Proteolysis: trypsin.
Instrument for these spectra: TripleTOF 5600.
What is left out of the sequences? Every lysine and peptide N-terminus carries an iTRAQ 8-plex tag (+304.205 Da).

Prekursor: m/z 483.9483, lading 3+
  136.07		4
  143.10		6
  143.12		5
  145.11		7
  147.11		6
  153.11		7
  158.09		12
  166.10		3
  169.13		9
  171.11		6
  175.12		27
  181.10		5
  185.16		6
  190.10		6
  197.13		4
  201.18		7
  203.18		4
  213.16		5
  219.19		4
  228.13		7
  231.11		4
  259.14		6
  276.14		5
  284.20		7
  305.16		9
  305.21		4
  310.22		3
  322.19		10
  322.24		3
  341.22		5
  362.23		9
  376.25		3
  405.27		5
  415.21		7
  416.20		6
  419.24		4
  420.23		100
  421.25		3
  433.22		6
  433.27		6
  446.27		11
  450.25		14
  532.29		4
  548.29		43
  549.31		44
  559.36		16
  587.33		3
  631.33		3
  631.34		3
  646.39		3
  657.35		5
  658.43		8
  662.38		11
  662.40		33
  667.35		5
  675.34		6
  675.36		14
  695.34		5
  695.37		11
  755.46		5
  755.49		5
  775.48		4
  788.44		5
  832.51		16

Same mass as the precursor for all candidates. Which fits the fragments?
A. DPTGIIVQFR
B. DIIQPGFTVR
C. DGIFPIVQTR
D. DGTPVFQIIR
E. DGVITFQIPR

Result: A, DPTGIIVQFR. b and y ions with a match: 10 for A, 2 for B, 2 for C, 4 for D and 2 for E.

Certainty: 99%
Matched peaks:
ion	m/z
b1	420.23
y4	549.31
y5	662.40
y1	175.12
y7	832.51
b4	675.36
y3	450.25
y1-NH3	158.09
y2	322.19
y2-NH3	305.16
internal GII	284.20
internal VQ	228.13
y3-NH3	433.22
internal GI	171.11
internal IV-CO	185.16
internal GI-CO	143.12
b4-H2O	657.35
internal IV	213.16
internal IVQ	341.22
b5	788.44
y6	775.48
y4-NH3	532.29